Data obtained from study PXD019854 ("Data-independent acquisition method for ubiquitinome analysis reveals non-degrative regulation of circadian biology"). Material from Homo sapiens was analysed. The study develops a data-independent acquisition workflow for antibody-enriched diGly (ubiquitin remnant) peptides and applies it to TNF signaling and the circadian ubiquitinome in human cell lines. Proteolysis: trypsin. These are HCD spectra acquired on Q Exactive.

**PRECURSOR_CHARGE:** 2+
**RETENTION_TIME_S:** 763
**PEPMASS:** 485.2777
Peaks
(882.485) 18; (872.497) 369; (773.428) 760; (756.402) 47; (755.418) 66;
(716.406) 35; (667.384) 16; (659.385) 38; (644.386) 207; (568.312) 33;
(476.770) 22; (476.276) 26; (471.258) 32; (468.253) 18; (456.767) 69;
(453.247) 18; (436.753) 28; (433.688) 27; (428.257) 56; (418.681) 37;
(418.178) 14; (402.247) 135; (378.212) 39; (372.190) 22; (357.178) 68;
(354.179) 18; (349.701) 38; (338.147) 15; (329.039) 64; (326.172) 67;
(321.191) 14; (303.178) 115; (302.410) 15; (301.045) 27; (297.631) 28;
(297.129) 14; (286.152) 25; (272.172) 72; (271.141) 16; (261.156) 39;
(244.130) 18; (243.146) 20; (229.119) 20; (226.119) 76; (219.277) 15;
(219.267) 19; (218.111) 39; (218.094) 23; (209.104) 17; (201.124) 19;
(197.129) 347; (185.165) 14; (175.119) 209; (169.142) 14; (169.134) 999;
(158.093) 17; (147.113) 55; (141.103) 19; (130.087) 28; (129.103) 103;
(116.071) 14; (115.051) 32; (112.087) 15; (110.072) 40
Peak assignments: R-NH3 immonium at 112.09; y1-NH3 at 158.09; a2 at 169.13; y1 at 175.12; b2 at 197.13; int VE-CO at 201.12; int VE at 229.12; y2-NH3 at 286.15; y2 at 303.18; b3 at 326.17; int EK[GG]-H2O at 354.18; int EK[GG] at 372.19; y5-H2O 2+ at 378.21; y3 at 402.25; y6 2+ at 436.75; int VEK[GG]-H2O at 453.25; int VEK[GG] at 471.26; parent-H2O 2+ at 476.28; parent-NH3 2+ at 476.77; b4 at 568.31; y4 at 644.39; b5 at 667.38; y5-H2O at 755.42; y5-NH3 at 756.40; y5 at 773.43; y6 at 872.50
Top hit: PVEK[GG]VQR, probability 99%
Calculated mass: 968.5403 Da
Mass error: +0.5 ppm
Backbone bonds with an ion: 6 of 6
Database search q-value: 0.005
Protein match: E3 ubiquitin-protein ligase RNF216 (RNF216, Q9NWF9)
Observed mass: 968.541 Da
Order not fixed by the main ion series: none